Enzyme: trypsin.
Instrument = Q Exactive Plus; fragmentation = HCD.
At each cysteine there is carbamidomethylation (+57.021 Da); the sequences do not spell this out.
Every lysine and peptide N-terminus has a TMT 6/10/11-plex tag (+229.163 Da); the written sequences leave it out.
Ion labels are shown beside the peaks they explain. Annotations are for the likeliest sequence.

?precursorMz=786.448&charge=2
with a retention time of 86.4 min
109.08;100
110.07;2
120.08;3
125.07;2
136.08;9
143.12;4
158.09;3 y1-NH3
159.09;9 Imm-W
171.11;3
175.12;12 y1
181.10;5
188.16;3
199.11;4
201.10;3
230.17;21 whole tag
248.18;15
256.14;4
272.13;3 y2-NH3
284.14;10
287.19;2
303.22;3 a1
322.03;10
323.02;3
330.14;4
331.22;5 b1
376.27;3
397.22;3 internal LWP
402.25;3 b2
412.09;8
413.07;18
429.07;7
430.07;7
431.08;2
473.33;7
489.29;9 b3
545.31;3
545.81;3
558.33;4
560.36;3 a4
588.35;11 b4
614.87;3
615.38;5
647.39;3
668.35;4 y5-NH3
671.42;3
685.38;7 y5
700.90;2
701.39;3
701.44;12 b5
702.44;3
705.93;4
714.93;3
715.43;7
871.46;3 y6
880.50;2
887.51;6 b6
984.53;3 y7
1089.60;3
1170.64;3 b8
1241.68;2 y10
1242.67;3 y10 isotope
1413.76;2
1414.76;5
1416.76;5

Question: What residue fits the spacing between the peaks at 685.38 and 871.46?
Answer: Delta = 186.08; match: tryptophan (W) (residue mass 186.08).

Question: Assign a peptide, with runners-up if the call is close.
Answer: TASVLWPWINR, almost certain, 99%